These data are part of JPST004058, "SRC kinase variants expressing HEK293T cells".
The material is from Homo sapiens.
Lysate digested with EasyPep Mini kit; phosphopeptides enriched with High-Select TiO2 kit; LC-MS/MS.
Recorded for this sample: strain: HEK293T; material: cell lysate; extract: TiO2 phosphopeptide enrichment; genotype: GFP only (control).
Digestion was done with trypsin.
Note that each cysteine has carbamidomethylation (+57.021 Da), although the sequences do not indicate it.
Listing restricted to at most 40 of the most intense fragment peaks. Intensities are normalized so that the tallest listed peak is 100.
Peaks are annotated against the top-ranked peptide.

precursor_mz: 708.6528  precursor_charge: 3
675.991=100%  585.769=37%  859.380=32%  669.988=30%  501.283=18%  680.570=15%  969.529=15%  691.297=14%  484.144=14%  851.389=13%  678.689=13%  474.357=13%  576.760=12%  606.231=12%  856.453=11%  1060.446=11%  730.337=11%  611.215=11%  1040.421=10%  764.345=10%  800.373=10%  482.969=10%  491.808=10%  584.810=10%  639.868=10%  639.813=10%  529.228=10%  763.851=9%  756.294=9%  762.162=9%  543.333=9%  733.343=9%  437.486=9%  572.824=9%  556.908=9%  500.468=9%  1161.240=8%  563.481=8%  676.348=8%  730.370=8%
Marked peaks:
prec-98^3+: 675.991
y10-98^2+: 585.769
y7: 859.380
b9: 969.529
y11^2+: 691.297
b8: 856.453
y6: 730.337
y9-98^2+: 529.228
b14-98^2+: 763.851
Rank 1: VKAEDEALLS[Phospho]EEDDPIDR (90%)
Calculated mass: 2122.9307 Da | Precursor error: +2.7 ppm | Matched intensity: 41% | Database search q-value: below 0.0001 | Protein match: Neurogenic locus notch homolog protein 2 (NOTCH2, Q04721) | Protein's organism: Homo sapiens